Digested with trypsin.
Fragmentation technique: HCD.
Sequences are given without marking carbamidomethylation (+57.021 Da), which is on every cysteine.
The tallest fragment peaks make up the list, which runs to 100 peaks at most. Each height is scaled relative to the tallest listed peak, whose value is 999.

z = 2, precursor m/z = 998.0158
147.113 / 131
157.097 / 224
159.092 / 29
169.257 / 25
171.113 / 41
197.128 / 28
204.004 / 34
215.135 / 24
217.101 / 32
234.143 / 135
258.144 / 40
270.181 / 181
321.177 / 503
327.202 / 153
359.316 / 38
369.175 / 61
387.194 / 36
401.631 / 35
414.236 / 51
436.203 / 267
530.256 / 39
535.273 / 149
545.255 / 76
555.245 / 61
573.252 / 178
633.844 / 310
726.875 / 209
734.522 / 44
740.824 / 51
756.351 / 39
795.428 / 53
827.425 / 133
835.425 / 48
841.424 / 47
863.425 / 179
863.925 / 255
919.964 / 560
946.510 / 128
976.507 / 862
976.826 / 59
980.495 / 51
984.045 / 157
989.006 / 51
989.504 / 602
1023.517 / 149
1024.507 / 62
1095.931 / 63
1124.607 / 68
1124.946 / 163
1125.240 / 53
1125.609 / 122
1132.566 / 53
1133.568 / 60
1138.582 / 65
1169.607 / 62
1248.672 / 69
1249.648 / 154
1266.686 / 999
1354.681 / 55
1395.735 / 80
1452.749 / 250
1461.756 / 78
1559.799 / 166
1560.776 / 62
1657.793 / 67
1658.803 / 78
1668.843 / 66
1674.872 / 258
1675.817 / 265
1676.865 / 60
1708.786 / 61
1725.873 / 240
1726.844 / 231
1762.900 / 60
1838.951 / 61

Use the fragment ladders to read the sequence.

The precursor at m/z 998.0158, charge 2+, has a neutral mass of 1994.017 Da.

y ladder (C-terminus first), start = water + proton (19.018):
y1 147.113: +128.095 = K
y2 234.143: +87.030 = S
y3 321.177: +87.034 = S
y4 436.203: +115.026 = D
y5 535.273: +99.070 = V
y7 795.428: +260.155 = a gap, perhaps F + L/I
y(n) 1266.686: +471.258 = a stretch that the mass alone does not identify
y(n) 1395.735: +129.049 = E
y(n) 1452.749: +57.014 = G
y(n) 1668.843: +216.094 = a gap, perhaps D + T, or E + S
y(n) 1725.873: +57.030 = G
y(n) 1838.951: +113.078 = L/I
Remaining mass between the last y ion and MH+: 156.07 = a gap, perhaps G + V

b ions, from the N-terminus, starting at a proton (1.007):
b(n) 157.097: +156.090 = a gap, perhaps R, or G + V
b(n) 270.181: +113.084 = L/I
b(n) 327.202: +57.021 = G
b(n) 414.236: +87.034 = S

b 414.236 plus y 1452.749 differs from the neutral mass plus two protons by 129.05 = E

Together the steps give [156.090]LGSEGE[471.258][260.155]VDSSK, with each open stretch written as its mass. L is written for L/I.

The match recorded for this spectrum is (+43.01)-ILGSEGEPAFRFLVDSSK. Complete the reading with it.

(+43.01)-I accounts for the 156.090 gap (calc. 156.090).
PAFR accounts for the 471.258 gap (calc. 471.259).
FL accounts for the 260.155 gap (calc. 260.152).
Calculated mass 1994.011 Da; observed 1994.017 Da.

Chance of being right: 99%
Fragment annotation: 147.11 y1, 157.10 b1, 171.11 int LG, 234.14 y2, 258.14 int LGS, 270.18 b2, 321.18 y3, 327.20 b3, 414.24 b4, 436.20 y4, 535.27 y5, 633.84 y11^2, 726.88 y13^2, 795.43 y7, 863.43 y16^2, 863.93 y16^2 iso1, 919.96 y17^2, 989.01 parent-H2O^2, 989.50 parent-NH3^2, 1248.67 y11-H2O, 1249.65 y11-NH3, 1266.69 y11, 1395.74 y12, 1452.75 y13, 1559.80 b14, 1657.79 b15-NH3, 1658.80 b15-NH3 iso1, 1668.84 y15, 1674.87 b15, 1708.79 y16-NH3, 1725.87 y16, 1838.95 y17